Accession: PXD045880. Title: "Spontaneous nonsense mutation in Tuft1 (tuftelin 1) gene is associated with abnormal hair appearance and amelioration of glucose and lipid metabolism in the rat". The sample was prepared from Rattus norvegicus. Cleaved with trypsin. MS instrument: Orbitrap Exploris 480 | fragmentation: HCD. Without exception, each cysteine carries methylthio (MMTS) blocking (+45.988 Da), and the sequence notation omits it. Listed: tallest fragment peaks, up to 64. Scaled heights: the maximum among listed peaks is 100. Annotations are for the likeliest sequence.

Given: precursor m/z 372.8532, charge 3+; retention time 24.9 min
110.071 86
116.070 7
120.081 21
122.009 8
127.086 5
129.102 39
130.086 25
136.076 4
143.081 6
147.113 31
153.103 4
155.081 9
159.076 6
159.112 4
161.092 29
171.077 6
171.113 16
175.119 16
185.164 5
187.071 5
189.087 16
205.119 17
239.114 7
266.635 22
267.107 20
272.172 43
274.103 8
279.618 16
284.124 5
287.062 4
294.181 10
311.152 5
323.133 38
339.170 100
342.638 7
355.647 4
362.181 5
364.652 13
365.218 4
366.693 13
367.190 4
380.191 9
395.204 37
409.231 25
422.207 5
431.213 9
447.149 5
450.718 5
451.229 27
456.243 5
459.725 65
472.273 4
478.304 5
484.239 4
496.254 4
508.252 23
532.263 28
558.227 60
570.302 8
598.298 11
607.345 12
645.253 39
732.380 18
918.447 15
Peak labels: 175.119: y1 +R, 395.204: y3 +GY, 532.263: y4 +H, 266.635: y4 2+, 732.380: y6 +SL, 366.693: y6 2+, 431.213: y7 2+ +E, 918.447: y8 +G, 459.725: y8 2+, 508.252: y9 2+ +P, 339.170: y9 3+, 422.207: y7-H2O 2+, 450.718: y8-H2O 2+, 171.113: a2, 274.103: int GES, 284.124: int PGE, 484.239: int PGESL, 110.071: Imm-H, 136.076: Imm-Y
Best match: TPGESLHGYR
Probability correct: 0.99
Modifications: none
Formula: C48H73N15O16
Calculated monoisotopic mass: 1115.5360 Da
Precursor error: +1.6 ppm
Backbone bonds with an ion: 7 of 9
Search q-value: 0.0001
Observed mass: 1115.538 Da